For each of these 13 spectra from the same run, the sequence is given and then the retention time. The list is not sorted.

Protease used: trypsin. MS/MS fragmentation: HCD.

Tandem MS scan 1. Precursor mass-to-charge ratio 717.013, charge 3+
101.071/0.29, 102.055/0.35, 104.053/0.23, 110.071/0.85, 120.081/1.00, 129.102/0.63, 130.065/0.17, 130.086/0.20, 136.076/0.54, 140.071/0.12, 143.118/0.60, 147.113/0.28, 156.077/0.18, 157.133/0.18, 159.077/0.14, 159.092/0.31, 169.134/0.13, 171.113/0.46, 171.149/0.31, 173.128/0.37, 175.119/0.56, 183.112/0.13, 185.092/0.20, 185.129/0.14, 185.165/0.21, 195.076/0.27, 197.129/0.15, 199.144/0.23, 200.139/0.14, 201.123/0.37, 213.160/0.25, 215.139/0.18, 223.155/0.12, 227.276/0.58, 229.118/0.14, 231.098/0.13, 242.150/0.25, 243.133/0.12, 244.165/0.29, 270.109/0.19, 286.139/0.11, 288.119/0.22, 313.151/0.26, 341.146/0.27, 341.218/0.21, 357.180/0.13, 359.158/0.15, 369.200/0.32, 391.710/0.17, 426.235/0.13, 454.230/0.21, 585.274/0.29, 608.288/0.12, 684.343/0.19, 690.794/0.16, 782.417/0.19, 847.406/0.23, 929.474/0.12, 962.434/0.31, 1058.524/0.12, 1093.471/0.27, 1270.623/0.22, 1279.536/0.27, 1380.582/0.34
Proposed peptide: ETGAIVVVTGEMDYVTDGHR
Probability correct: 0.99
Ion assignments: 102.055 a1 | 104.053 M immonium | 110.071 H immonium | 136.076 Y immonium | 175.119 y1 | 231.098 b2 | 242.150 int(GAI) | 270.109 b3-H2O | 288.119 b3 | 341.146 b4-H2O | 341.218 int(GAIV) | 359.158 b4 | 369.200 y3 | 454.230 b5-H2O | 585.274 y5 | 684.343 y6 | 690.794 y12++ | 847.406 y7 | 962.434 y8 | 1093.471 y9 | 1279.536 y11 | 1380.582 y12
Elution time: 91.8 minutes

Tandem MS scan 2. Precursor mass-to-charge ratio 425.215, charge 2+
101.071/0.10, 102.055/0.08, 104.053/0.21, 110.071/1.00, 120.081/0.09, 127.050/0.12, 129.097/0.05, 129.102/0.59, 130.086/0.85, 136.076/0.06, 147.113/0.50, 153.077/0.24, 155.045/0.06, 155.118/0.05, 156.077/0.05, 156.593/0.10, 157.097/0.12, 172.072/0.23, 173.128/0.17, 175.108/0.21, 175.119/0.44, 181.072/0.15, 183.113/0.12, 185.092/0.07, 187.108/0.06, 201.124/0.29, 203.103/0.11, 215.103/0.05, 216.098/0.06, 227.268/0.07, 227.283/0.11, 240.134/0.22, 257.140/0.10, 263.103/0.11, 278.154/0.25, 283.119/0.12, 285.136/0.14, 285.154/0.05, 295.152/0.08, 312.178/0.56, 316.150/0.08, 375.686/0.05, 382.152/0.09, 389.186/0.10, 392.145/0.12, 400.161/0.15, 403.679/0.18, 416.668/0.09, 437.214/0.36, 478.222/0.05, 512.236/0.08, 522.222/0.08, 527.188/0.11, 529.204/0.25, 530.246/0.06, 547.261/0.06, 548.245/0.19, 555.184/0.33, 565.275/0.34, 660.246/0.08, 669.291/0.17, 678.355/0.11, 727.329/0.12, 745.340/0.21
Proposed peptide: GNIQFDR
Probability correct: 0.90
Ion assignments: 101.071 Q immonium | 120.081 F immonium | 155.045 b2-NH3 | 172.072 b2 | 175.119 y1 | 285.154 b3 | 437.214 y3 | 547.261 y4-H2O | 548.245 y4-NH3 | 565.275 y4 | 678.355 y5
Elution time: 13.7 minutes

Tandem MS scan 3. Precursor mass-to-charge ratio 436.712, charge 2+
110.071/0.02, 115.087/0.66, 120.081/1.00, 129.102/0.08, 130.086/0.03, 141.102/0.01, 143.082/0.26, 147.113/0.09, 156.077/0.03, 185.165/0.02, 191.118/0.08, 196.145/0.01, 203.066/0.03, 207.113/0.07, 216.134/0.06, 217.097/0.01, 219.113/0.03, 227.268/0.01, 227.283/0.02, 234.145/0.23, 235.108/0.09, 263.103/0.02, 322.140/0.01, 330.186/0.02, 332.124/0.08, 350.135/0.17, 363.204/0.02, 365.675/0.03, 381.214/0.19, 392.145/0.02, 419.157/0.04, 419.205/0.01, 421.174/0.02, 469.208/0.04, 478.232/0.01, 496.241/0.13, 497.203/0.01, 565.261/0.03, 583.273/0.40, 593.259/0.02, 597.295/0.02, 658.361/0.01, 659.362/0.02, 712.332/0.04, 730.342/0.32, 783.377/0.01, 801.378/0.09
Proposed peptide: AAFSDFSK
Probability correct: 0.99
Ion assignments: 115.087 a2 | 120.081 F immonium | 129.102 y1-H2O | 130.086 y1-NH3 | 143.082 b2 | 147.113 y1 | 191.118 int(AF-CO) | 203.066 int(SD) | 207.113 int(FS-CO) | 216.134 y2-H2O | 217.097 int(FS-H2O) | 219.113 int(AF) | 234.145 y2 | 235.108 int(FS) | 263.103 int(DF) | 332.124 int(FSD-H2O) | 350.135 int(FSD) | 363.204 y3-H2O | 365.675 y6++ | 381.214 y3 | 421.174 int(AFSD) | 478.232 y4-H2O | 496.241 y4 | 497.203 int(FSDF) | 565.261 y5-H2O | 583.273 y5 | 712.332 y6-H2O | 730.342 y6 | 801.378 y7
Elution time: 19.1 minutes

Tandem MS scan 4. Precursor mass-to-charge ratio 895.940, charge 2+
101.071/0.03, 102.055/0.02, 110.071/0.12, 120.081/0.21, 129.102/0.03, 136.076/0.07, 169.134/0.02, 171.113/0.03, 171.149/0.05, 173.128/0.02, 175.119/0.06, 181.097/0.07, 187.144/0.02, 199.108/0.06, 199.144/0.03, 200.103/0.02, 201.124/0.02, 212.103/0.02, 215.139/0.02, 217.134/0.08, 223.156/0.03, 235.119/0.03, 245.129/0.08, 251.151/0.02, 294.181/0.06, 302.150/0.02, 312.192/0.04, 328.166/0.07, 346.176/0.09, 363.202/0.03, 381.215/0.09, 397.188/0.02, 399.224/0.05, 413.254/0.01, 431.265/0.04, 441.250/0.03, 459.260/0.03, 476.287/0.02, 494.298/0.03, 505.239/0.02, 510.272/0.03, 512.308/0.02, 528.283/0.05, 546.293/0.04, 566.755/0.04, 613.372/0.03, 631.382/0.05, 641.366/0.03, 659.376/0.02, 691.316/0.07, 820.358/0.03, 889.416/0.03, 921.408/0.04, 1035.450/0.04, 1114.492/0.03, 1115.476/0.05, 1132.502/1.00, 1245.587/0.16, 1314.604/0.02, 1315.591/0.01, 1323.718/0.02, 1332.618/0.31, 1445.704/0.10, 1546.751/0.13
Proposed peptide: FPTLSLPNTEWNSER
Probability correct: 0.99
Ion assignments: 102.055 E immonium | 120.081 F immonium | 171.113 int(PT-CO) | 173.128 int(LS-CO) | 175.119 y1 | 181.097 int(PT-H2O) | 187.144 int(TL-CO) | 199.108 int(PT) | 201.124 int(LS) | 212.103 int(PN) | 215.139 int(TL) | 217.134 a2 | 245.129 b2 | 294.181 int(PTL-H2O) | 312.192 int(PTL) | 328.166 b3-H2O | 346.176 b3 | 399.224 int(PTLS) | 431.265 a4 | 441.250 b4-H2O | 459.260 b4 | 505.239 y4 | 512.308 int(PTLSL) | 528.283 b5-H2O | 546.293 b5 | 566.755 y9++ | 631.382 a6 | 641.366 b6-H2O | 659.376 b6 | 691.316 y5 | 820.358 y6 | 921.408 y7 | 1035.450 y8 | 1114.492 y9-H2O | 1115.476 y9-NH3 | 1132.502 y9 | 1245.587 y10 | 1314.604 y11-H2O | 1315.591 y11-NH3 | 1332.618 y11 | 1445.704 y12 | 1546.751 y13
Elution time: 58.9 minutes

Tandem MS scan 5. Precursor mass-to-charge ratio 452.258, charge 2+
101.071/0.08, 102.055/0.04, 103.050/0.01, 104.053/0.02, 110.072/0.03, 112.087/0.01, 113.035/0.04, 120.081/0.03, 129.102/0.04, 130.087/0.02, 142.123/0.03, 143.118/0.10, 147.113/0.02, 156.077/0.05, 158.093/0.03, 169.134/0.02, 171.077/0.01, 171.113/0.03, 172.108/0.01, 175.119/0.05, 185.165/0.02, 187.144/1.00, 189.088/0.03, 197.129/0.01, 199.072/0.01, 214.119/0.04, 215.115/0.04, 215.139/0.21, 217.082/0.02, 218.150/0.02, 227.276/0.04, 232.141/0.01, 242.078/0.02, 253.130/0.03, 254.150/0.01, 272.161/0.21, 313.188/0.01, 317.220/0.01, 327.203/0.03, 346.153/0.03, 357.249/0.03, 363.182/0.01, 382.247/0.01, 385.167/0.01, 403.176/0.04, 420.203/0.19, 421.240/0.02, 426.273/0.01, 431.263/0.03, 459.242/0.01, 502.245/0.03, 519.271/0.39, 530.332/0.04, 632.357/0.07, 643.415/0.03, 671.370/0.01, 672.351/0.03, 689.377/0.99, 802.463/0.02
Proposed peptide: TLGIVGMGR
Probability correct: 0.99
Ion assignments: 104.053 M immonium | 112.087 R-NH3 immonium | 143.118 int(LG-CO) | 158.093 y1-NH3 | 171.113 int(LG) | 175.119 y1 | 187.144 a2 | 197.129 b2-H2O | 215.115 y2-NH3 | 215.139 b2 | 232.141 y2 | 254.150 b3-H2O | 272.161 b3 | 327.203 int(GIVG) | 346.153 y3-NH3 | 363.182 y3 | 403.176 y4-NH3 | 420.203 y4 | 502.245 y5-NH3 | 519.271 y5 | 632.357 y6 | 672.351 y7-NH3 | 689.377 y7 | 802.463 y8
Elution time: 29.5 minutes

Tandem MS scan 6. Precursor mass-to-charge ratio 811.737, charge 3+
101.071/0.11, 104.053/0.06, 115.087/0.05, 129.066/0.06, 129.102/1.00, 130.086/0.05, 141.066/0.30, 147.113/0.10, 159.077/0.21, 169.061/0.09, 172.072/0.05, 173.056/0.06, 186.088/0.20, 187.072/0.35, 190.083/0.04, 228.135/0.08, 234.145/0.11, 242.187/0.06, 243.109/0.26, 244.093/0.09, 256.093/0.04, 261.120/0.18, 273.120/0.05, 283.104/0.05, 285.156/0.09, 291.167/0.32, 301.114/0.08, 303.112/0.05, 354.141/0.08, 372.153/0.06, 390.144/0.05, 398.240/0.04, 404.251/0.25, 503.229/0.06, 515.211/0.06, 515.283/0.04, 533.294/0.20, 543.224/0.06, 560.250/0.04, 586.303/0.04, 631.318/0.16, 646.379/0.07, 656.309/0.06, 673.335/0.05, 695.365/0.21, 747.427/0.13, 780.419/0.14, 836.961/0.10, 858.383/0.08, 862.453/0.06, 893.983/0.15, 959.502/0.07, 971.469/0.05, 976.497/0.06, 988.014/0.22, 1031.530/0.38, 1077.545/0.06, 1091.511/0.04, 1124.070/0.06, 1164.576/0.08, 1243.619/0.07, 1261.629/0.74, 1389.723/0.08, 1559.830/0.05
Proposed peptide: ADGQSGMNLGLKPSTNDTIEIGSK
Probability correct: 0.99
Ion assignments: 101.071 Q immonium | 104.053 M immonium | 129.102 y1-H2O | 130.086 y1-NH3 | 147.113 y1 | 159.077 a2 | 169.061 b2-H2O | 173.056 int(DG) | 186.088 int(GQ) | 187.072 b2 | 228.135 int(NL) | 234.145 y2 | 242.187 int(LK) | 244.093 b3 | 273.120 int(GQS) | 285.156 int(NLG) | 291.167 y3 | 301.114 int(DGQ) | 303.112 int(GMN) | 354.141 b4-H2O | 372.153 b4 | 390.144 int(SGMN) | 398.240 int(NLGL) | 404.251 y4 | 515.211 int(PSTND) | 515.283 y5-H2O | 533.294 y5 | 631.318 y12++ | 646.379 y6 | 695.365 y13++ | 747.427 y7 | 780.419 y15++ | 836.961 y16++ | 862.453 y8 | 893.983 y17++ | 959.502 y18++ | 976.497 y9 | 988.014 y19++ | 1031.530 y20++ | 1077.545 y10 | 1124.070 y22++ | 1164.576 y11 | 1243.619 y12-H2O | 1261.629 y12 | 1389.723 y13 | 1559.830 y15
Elution time: 40.1 minutes

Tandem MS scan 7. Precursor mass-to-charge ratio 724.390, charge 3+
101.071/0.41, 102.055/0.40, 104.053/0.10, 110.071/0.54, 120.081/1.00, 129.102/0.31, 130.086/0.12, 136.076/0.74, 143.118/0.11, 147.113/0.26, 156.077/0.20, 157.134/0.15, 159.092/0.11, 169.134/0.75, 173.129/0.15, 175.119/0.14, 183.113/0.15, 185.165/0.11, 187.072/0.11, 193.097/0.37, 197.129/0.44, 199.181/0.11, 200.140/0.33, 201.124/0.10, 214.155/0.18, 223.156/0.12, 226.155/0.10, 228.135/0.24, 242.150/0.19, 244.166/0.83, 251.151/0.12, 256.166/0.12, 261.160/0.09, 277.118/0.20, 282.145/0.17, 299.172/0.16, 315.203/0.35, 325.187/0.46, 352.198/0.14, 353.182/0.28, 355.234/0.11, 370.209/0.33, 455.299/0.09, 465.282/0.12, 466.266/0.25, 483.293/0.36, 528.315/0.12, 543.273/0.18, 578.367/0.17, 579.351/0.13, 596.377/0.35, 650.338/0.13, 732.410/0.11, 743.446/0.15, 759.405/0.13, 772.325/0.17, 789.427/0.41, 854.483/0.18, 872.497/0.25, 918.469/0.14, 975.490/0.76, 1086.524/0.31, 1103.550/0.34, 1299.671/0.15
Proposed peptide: QVAAIIFEPVQGEGGFNVAPK
Probability correct: 0.99
Ion assignments: 101.071 a1 | 102.055 E immonium | 120.081 F immonium | 129.102 y1-H2O | 130.086 y1-NH3 | 147.113 y1 | 169.134 int(PV-CO) | 187.072 int(GE) | 197.129 int(PV) | 200.140 a2 | 226.155 y2-H2O | 228.135 b2 | 242.150 int(VAA) | 244.166 y2 | 256.166 int(AAI) | 261.160 int(IF) | 277.118 int(FE) | 282.145 b3-NH3 | 299.172 b3 | 315.203 y3 | 325.187 int(PVQ) | 352.198 b4-H2O | 353.182 b4-NH3 | 355.234 int(VAAI) | 370.209 b4 | 455.299 a5 | 465.282 b5-H2O | 466.266 b5-NH3 | 483.293 b5 | 528.315 y5 | 543.273 y11-H2O++ | 578.367 b6-H2O | 579.351 b6-NH3 | 596.377 b6 | 650.338 y13++ | 732.410 y7 | 743.446 b7 | 789.427 y8 | 854.483 b8-H2O | 872.497 b8 | 918.469 y9 | 975.490 y10 | 1086.524 y11-NH3 | 1103.550 y11 | 1299.671 y13
Elution time: 64.3 minutes

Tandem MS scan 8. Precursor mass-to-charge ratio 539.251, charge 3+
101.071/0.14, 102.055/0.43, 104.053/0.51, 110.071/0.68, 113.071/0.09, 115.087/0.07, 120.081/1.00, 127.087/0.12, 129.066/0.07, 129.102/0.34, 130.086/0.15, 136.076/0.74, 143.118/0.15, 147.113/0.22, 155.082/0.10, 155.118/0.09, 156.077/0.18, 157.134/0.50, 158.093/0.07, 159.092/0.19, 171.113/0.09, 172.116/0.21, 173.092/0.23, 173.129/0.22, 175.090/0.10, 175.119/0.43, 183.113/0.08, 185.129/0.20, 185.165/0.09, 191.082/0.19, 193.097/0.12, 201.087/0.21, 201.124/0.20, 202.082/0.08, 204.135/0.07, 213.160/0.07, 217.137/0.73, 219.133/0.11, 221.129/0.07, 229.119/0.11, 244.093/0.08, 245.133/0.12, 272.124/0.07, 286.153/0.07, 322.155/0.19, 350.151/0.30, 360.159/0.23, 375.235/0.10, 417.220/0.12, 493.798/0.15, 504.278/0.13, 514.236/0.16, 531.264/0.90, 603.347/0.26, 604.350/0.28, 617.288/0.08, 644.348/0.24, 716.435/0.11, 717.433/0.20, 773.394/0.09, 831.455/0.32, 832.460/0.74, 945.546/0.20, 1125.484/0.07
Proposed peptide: YWMTFNEINNQR
Probability correct: 0.99
Ion assignments: 101.071 Q immonium | 102.055 E immonium | 104.053 M immonium | 120.081 F immonium | 136.076 Y immonium | 158.093 y1-NH3 | 159.092 W immonium | 175.119 y1 | 286.153 y2-NH3 | 322.155 a2 | 350.151 b2 | 417.220 y3 | 514.236 y4-NH3 | 531.264 y4 | 644.348 y5 | 773.394 y6
Looks chimeric with: MLDIVELSR (2+, m/z 538.30): 245.133 b2 | 360.159 b3 | 375.235 y3 | 504.278 y4 | 603.347 y5 | 716.435 y6 | 831.455 y7
Elution time: 47.4 minutes

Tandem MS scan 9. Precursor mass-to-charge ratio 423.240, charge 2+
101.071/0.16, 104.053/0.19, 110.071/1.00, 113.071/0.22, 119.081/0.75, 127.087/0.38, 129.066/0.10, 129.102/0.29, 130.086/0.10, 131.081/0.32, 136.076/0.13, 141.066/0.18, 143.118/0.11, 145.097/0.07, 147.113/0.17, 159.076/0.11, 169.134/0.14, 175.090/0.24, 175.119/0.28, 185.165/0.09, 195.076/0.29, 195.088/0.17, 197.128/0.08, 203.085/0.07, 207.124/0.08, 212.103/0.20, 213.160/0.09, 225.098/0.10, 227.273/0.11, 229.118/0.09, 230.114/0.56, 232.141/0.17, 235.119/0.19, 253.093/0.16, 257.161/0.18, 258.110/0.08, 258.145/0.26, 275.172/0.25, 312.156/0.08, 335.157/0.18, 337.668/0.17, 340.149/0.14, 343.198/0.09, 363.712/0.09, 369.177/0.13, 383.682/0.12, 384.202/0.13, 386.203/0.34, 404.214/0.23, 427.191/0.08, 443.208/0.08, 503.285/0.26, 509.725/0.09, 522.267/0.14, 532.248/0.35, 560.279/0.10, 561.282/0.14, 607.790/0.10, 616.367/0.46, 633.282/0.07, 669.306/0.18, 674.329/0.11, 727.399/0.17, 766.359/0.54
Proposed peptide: TQLVEQK
Probability correct: 0.99
Ion assignments: 101.071 Q immonium | 129.102 y1-H2O | 130.086 y1-NH3 | 147.113 y1 | 212.103 b2-H2O | 230.114 b2 | 257.161 y2-H2O | 258.145 y2-NH3 | 275.172 y2 | 343.198 b3 | 363.712 y6-H2O++ | 386.203 y3-H2O | 404.214 y3 | 503.285 y4 | 616.367 y5 | 727.399 y6-NH3
Elution time: 6.1 minutes

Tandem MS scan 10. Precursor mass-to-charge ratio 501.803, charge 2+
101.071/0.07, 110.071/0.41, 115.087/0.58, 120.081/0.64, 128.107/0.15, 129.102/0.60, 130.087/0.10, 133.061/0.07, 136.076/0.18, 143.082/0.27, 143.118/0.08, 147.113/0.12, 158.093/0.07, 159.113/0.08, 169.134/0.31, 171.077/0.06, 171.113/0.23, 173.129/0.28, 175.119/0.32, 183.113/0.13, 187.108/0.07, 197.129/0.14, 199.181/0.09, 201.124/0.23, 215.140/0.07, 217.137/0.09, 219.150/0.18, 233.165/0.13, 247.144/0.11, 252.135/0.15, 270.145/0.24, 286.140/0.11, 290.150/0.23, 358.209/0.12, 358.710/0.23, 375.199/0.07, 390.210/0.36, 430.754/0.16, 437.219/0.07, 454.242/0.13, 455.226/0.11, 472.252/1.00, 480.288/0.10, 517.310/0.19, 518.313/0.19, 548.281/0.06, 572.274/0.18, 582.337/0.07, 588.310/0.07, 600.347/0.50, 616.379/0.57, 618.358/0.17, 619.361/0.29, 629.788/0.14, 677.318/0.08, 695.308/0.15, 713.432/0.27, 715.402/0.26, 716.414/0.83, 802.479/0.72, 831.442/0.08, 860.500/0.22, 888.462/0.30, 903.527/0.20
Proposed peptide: VTSVLIGASR
Probability correct: 0.99
Ion assignments: 158.093 y1-NH3 | 173.129 a2 | 175.119 y1 | 183.113 b2-H2O | 201.124 b2 | 270.145 b3-H2O | 390.210 y4 | 616.379 y6 | 802.479 y8 | 903.527 y9
Elution time: 21.4 minutes

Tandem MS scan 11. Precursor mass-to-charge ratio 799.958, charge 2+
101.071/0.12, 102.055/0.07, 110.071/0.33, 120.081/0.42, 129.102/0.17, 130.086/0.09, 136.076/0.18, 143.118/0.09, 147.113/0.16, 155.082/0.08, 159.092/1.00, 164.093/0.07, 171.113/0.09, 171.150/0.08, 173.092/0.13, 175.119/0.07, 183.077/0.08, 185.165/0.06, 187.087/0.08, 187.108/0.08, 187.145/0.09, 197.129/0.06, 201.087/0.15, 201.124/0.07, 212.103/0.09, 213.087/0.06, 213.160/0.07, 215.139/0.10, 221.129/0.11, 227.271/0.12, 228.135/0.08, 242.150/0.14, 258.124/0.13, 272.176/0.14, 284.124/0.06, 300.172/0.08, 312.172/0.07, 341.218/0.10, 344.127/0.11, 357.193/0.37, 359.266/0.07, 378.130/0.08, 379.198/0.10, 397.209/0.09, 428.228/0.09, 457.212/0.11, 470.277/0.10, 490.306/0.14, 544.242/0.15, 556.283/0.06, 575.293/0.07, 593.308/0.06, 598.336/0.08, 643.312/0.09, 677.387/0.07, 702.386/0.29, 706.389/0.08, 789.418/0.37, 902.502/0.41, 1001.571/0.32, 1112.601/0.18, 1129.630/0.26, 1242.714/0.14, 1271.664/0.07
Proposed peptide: VAWLQVISPDMLVK
Probability correct: 0.90
Ion assignments: 101.071 Q immonium | 129.102 y1-H2O | 130.086 y1-NH3 | 143.118 a2 | 147.113 y1 | 159.092 W immonium | 171.113 b2 | 185.165 int(VI-CO) | 201.124 int(IS) | 213.087 int(PD) | 213.160 int(VI) | 228.135 int(QV) | 242.150 int(LQ) | 258.124 int(AW) | 272.176 int(WL-CO) | 300.172 int(WL) | 341.218 int(LQV) | 344.127 int(PDM) | 357.193 b3 | 359.266 y3 | 428.228 int(WLQ) | 457.212 int(PDML) | 470.277 b4 | 490.306 y4 | 556.283 int(PDMLV) | 598.336 b5 | 702.386 y6 | 706.389 y12-NH3++ | 789.418 y7 | 902.502 y8 | 1001.571 y9 | 1112.601 y10-NH3 | 1129.630 y10 | 1242.714 y11
Elution time: 76.3 minutes

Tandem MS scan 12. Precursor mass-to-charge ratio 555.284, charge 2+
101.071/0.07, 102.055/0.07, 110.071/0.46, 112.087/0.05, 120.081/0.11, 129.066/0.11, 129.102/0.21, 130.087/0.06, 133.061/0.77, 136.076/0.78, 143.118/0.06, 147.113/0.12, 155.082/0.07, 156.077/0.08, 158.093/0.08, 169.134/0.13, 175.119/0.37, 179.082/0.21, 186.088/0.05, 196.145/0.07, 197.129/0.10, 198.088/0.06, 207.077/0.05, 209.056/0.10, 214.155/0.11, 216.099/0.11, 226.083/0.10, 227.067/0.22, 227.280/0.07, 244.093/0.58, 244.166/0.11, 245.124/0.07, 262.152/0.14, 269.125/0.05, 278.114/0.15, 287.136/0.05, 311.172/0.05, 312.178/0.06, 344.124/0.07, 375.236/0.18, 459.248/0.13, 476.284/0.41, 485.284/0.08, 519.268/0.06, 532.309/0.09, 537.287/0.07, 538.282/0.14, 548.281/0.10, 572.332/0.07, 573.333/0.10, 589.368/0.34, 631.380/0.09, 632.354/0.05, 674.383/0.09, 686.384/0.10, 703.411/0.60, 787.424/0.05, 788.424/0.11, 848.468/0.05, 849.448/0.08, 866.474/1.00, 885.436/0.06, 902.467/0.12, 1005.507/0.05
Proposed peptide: DQYNLTLSR
Probability correct: 0.99
Ion assignments: 101.071 Q immonium | 112.087 R-NH3 immonium | 136.076 Y immonium | 158.093 y1-NH3 | 175.119 y1 | 216.099 a2 | 226.083 b2-H2O | 227.067 b2-NH3 | 244.093 b2 | 245.124 y2-NH3 | 262.152 y2 | 278.114 int(YN) | 375.236 y3 | 476.284 y4 | 589.368 y5 | 686.384 y6-NH3 | 703.411 y6 | 848.468 y7-H2O | 849.448 y7-NH3 | 866.474 y7
Elution time: 28.3 minutes

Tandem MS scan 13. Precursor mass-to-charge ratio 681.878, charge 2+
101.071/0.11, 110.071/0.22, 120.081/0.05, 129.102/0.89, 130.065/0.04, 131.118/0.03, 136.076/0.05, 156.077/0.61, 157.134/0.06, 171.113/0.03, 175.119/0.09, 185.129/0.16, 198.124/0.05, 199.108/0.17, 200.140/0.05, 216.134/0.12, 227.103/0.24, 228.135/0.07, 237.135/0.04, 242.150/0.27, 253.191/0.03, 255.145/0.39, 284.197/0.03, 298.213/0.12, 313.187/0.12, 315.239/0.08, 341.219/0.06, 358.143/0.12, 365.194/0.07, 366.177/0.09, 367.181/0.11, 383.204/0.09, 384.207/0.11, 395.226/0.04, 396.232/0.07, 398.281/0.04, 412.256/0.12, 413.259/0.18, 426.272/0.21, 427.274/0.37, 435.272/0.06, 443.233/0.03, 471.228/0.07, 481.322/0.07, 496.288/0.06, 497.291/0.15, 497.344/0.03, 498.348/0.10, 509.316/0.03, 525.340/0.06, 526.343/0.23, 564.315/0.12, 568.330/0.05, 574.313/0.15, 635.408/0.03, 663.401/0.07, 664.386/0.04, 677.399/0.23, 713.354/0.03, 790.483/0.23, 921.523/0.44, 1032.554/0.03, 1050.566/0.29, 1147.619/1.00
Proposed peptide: SKPEMLIELFR
Probability correct: 0.99
Ion assignments: 120.081 F immonium | 175.119 y1 | 198.124 b2-H2O | 199.108 b2-NH3 | 216.134 b2 | 313.187 b3 | 358.143 int(PEM) | 435.272 y3 | 471.228 int(PEML) | 564.315 y4 | 574.313 y9++ | 677.399 y5 | 713.354 int(PEMLIE) | 790.483 y6 | 921.523 y7 | 1032.554 y8-H2O | 1050.566 y8 | 1147.619 y9
Elution time: 52.7 minutes